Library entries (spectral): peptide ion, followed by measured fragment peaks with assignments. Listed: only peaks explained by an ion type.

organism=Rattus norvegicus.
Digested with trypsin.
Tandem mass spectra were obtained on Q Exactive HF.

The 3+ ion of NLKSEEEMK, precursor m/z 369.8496
<peak mz="84.045" i="38"/> "imm(E-H2O)"
<peak mz="84.081" i="73"/> "imm(K-NH3)"
<peak mz="86.097" i="33"/> "imm(L/I)"
<peak mz="87.056" i="25"/> "a1"
<peak mz="101.107" i="4"/> "imm(K)"
<peak mz="102.055" i="61"/> "imm(E)"
<peak mz="104.053" i="21"/> "imm(M)"
<peak mz="129.102" i="100"/> "y1-H2O"
<peak mz="130.086" i="38"/> "y1-NH3"
<peak mz="147.112" i="61"/> "y1"
<peak mz="189.086" i="6"/> "internal-SE-CO"
<peak mz="199.070" i="4"/> "internal-SE-H2O"
<peak mz="200.139" i="18"/> "a2"
<peak mz="217.082" i="11"/> "internal-SE"
<peak mz="241.081" i="7"/> "internal-EE-H2O"
<peak mz="259.092" i="5"/> "internal-EE"
<peak mz="278.153" i="47"/> "y2"
<peak mz="339.203" i="4"/> "b3-NH3"
<peak mz="346.123" i="6"/> "internal-SEE"
<peak mz="389.185" i="33"/> "y3-H2O"
<peak mz="407.197" i="12"/> "y3"
<peak mz="431.700" i="6"/> "y7-H2O++"
<peak mz="432.195" i="12"/> "y7-NH3++"
<peak mz="440.707" i="10"/> "y7++"
<peak mz="475.165" i="6"/> "internal-SEEE"
<peak mz="518.226" i="16"/> "y4-H2O"
<peak mz="536.236" i="13"/> "y4"
<peak mz="665.277" i="4"/> "y5"
<peak mz="734.308" i="4"/> "y6-H2O"
<peak mz="752.313" i="21"/> "y6"
Certainty: 99%

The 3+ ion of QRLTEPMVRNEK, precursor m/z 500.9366
<peak mz="129.102" i="100"/> "y1-H2O"
<peak mz="130.086" i="23"/> "y1-NH3"
<peak mz="147.112" i="26"/> "y1"
<peak mz="258.144" i="18"/> "y2-H2O"
<peak mz="268.140" i="6"/> "b2-NH3"
<peak mz="305.668" i="7"/> "b5-H2O++"
<peak mz="363.199" i="5"/> "b6++"
<peak mz="428.721" i="6"/> "b7++"
<peak mz="437.233" i="31"/> "y7++"
<peak mz="481.286" i="6"/> "b4-H2O"
<peak mz="482.273" i="7"/> "b4-NH3"
<peak mz="494.931" i="5"/> "parent-H2O+++"
<peak mz="495.265" i="6"/> "parent-NH3+++"
<peak mz="499.300" i="12"/> "b4"
<peak mz="546.297" i="5"/> "y4"
<peak mz="600.347" i="12"/> "a5"
<peak mz="611.319" i="6"/> "b5-NH3"
<peak mz="613.327" i="6"/> "b10++"
<peak mz="628.340" i="46"/> "b5"
<peak mz="645.366" i="18"/> "y5"
<peak mz="669.334" i="6"/> "b11-NH3++"
<peak mz="677.843" i="11"/> "b11++"
<peak mz="758.385" i="26"/> "y6-H2O"
<peak mz="776.412" i="12"/> "y6"
<peak mz="856.441" i="7"/> "b7"
<peak mz="873.464" i="18"/> "y7"
Certainty: 99%

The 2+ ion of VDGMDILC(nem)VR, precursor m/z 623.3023
<peak mz="86.097" i="40"/> "imm(L/I)"
<peak mz="104.053" i="20"/> "imm(M)"
<peak mz="158.092" i="4"/> "y1-NH3"
<peak mz="161.074" i="8"/> "internal-GM-CO"
<peak mz="175.119" i="38"/> "y1"
<peak mz="187.107" i="52"/> "a2"
<peak mz="189.068" i="8"/> "internal-GM"
<peak mz="201.123" i="45"/> "internal-DI-CO"
<peak mz="215.102" i="60"/> "b2"
<peak mz="229.117" i="12"/> "internal-DI"
<peak mz="247.073" i="5"/> "internal-MD"
<peak mz="257.160" i="5"/> "y2-NH3"
<peak mz="272.123" i="74"/> "b3"
<peak mz="274.187" i="9"/> "y2"
<peak mz="304.094" i="17"/> "internal-DGM"
<peak mz="328.131" i="4"/> "internal-C(nem)V"
<peak mz="342.149" i="4"/> "internal-LC(nem)"
<peak mz="417.179" i="4"/> "internal-GMDI"
<peak mz="419.122" i="14"/> "internal-DGMD"
<peak mz="485.213" i="9"/> "y3-NH3"
<peak mz="502.243" i="33"/> "y3"
<peak mz="518.192" i="4"/> "b5"
<peak mz="598.299" i="4"/> "y4-NH3"
<peak mz="615.326" i="64"/> "y4"
<peak mz="728.411" i="70"/> "y5"
<peak mz="843.437" i="100"/> "y6"
<peak mz="974.474" i="13"/> "y7"
<peak mz="1031.499" i="85"/> "y8"
<peak mz="1128.514" i="5"/> "y9-H2O"
<peak mz="1146.525" i="59"/> "y9"
Certainty: 99%